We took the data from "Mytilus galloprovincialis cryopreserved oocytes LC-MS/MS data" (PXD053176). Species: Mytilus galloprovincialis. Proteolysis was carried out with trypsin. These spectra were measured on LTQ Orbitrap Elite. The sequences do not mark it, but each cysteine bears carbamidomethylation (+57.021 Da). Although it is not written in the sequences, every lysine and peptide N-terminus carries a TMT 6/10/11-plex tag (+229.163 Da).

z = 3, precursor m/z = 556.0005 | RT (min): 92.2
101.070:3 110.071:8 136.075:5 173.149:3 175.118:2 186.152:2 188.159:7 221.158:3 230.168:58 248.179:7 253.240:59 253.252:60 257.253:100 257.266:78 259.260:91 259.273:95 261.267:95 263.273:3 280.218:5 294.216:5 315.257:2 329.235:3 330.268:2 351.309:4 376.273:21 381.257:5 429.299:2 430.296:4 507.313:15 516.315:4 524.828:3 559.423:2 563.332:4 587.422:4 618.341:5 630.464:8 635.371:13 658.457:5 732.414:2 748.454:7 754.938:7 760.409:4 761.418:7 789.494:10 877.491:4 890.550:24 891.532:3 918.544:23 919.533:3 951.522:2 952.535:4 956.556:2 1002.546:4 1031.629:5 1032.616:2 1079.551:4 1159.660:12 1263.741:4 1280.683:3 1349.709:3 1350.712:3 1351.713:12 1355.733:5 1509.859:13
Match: KAMELQMK (0.90)
PTMs: only the fixed ones | Chemical formula: C65[13C]12H135N14[15N]3O18S2 | Theoretical neutral mass: 1664.9926 Da | Precursor error: -7.8 ppm | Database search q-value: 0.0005 | Taxon: Mytilus galloprovincialis | Measured neutral mass: 1664.980 Da | Order taken from the database: none
Peak annotations: 101.07 (imm. Q) | 230.17 (tag ion) | 294.22 (b1(2+)) | 376.27 (y1) | 507.31 (y2) | 516.32 (b5(2+)) | 559.42 (a1) | 587.42 (b1) | 618.34 (y3-NH3) | 630.46 (a2) | 635.37 (y3) | 658.46 (b2) | 748.45 (y4) | 789.49 (b3) | 877.49 (y5) | 890.55 (a4) | 918.54 (b4) | 1031.63 (b5)